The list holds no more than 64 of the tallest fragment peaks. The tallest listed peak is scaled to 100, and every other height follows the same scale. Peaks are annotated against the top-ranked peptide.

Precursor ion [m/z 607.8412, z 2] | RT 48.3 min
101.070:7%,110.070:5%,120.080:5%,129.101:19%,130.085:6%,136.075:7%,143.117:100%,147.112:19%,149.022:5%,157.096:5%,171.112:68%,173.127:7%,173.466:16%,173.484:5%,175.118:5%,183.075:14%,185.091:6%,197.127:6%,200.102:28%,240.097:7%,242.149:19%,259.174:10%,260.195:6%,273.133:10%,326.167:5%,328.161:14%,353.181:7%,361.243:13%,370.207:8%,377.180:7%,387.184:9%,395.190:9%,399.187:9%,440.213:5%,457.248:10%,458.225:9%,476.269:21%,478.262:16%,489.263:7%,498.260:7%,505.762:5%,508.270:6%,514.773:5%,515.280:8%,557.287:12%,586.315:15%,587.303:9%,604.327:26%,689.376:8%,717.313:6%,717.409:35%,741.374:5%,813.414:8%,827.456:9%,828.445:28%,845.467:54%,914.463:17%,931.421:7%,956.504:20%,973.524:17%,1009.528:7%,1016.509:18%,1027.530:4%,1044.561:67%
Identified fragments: 147.112: y1 +K; 260.195: y2 +L; 361.243: y3 +T; 476.269: y4 +D; 604.327: y5 +Q; 717.409: y6 +L; 845.467: y7 +Q; 973.524: y8 +Q; 1044.561: y9 +A; 171.112: b2 +AV; 242.149: b3 +A; 370.207: b4 +Q; 498.260: b5 +Q; 129.101: y1-H2O; 130.085: y1-NH3; 586.315: y5-H2O; 587.303: y5-NH3; 827.456: y7-H2O; 828.445: y7-NH3; 956.504: y8-NH3; 478.262: y8-H2O^2+; 1027.530: y9-NH3; 353.181: b4-NH3; 143.117: a2; 200.102: internal AQ; 328.161: internal AQQ; 458.225: internal LQDT; 101.070: immonium Q
Ranking:
1. AVAQQLQDTLK, probability 0.99
Elemental formula: C52H91N15O18 | Calculated monoisotopic mass: 1213.6667 Da | Precursor error: +1.0 ppm | Intensity explained: 70% | Backbone bonds with an ion: 9 of 10 | Measured neutral mass: 1213.668 Da

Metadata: Sampled organism(s): Labeo rohita. The sample: material: intestine tissue; treatment: vehicle (PBS injection); time: 48 hours post infection. Protease used: trypsin. Spectra from Orbitrap Fusion, fragmentation method HCD.